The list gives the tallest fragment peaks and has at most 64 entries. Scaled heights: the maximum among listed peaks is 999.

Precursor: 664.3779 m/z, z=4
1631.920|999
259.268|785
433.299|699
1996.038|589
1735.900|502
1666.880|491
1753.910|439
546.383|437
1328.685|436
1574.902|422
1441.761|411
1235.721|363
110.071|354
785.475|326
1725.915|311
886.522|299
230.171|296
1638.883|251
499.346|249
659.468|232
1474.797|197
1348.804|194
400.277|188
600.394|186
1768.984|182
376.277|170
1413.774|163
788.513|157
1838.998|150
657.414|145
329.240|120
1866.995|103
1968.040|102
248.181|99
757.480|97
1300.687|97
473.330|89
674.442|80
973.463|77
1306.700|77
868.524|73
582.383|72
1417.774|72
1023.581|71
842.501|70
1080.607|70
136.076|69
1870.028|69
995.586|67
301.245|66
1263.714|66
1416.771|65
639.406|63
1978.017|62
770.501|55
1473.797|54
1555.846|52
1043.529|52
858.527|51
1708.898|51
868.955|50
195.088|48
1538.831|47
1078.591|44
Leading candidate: (tmt)-VAVTGQTHGPELPQSIELIGK(tmt) plus a sodium ion in place of a proton (+21.982 Da), site not determined
Conf.: probable, 90%
Source protein: Glutamate--tRNA ligase (gltX, P22250)
Position in protein: 453-473
Observed mass: 2653.482 Da
Ion assignments: imm H = 110.071 | internal-HG = 195.088 | tag ion = 230.171 | a1 = 301.245 | b1 = 329.240 | y1 = 376.277 | b2 = 400.277 | y2 = 433.299 | b3 = 499.346 | y3 = 546.383 | b4-H2O = 582.383 | b4 = 600.394 | b5-H2O = 639.406 | b5 = 657.414 | y4 = 659.468 | a6 = 757.480 | y5-H2O = 770.501 | b6 = 785.475 | y5 = 788.513 | a7 = 858.527 | b7 = 886.522 | a8 = 995.586 | b8 = 1023.581 | y18++ = 1078.591 | b9 = 1080.607 | a11 = 1300.687 | b11 = 1328.685 | a12 = 1413.774 | b12 = 1441.761 | b13 = 1538.831 | y12 = 1574.902 | y13 = 1631.920 | a14 = 1638.883 | b14 = 1666.880 | a15 = 1725.915 | b15-H2O = 1735.900 | b15 = 1753.910 | y14 = 1768.984 | a16 = 1838.998 | b16 = 1866.995 | y15 = 1870.028 | a17 = 1968.040 | b17-H2O = 1978.017 | b17 = 1996.038

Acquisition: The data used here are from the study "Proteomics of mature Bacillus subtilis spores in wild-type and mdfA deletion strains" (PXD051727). Organism: Bacillus subtilis PY79. Sample details: strain: PY79; material: mature spores; extract: high pH reversed-phase peptide fraction; fraction: 5. Peptides were produced with trypsin as the protease. Mass spectrometer: Orbitrap Fusion.